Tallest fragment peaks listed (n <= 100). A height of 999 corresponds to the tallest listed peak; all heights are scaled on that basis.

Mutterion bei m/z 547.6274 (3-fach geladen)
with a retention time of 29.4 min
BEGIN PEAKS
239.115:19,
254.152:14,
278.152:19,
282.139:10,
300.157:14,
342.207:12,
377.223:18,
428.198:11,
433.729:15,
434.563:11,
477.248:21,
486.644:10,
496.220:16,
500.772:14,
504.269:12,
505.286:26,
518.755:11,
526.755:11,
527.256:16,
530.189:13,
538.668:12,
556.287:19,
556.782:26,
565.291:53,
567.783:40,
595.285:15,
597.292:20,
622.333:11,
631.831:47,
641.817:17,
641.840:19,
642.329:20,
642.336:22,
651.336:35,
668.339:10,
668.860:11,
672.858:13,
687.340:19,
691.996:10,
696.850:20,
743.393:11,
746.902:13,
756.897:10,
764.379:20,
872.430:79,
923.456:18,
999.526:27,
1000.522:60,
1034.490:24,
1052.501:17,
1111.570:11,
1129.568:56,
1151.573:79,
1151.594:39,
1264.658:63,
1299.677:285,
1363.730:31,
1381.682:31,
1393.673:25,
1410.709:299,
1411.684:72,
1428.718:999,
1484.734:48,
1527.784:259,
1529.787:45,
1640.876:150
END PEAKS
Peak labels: 278.152 [y2] | 377.223 [y3] | 505.286 [y4] | 642.336 [y5] | 743.393 [y6] | 872.430 [y7] | 1000.522 [y8] | 500.772 [y8++] | 1129.568 [y9] | 565.291 [y9++] | 1299.677 [y11] | 1428.718 [y12] | 1527.784 [y13] | 342.207 [b3] | 999.526 [b9] | 1264.658 [b11] | 1363.730 [b12] | 428.198 [y7-NH3++] | 1111.570 [y9-H2O] | 556.287 [y9-H2O++] | 556.782 [y9-NH3++] | 641.817 [y11-NH3++] | 1410.709 [y12-H2O] | 1411.684 [y12-NH3] | 1640.876 [prec] | 239.115 [TH internal] | 300.157 [EGI internal] | 496.220 [ETHQ internal]
Possible sequences:
- LVEGIEKETHQVMK | confident, 99%
Mass error: +0.0 ppm
Matched intensity: 77%
Cleavages seen: 11 of 13
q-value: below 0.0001
Neutral mass: 1639.860 Da

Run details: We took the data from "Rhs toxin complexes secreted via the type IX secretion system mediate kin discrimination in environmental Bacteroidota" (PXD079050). Source organism: Chryseobacterium nematophagum. Conditions of this sample: material: culture supernatant (secreted proteins); genotype: wild type; time: overnight culture; extract: TCA precipitation. The digest was prepared with trypsin. Instrument = timsTOF HT.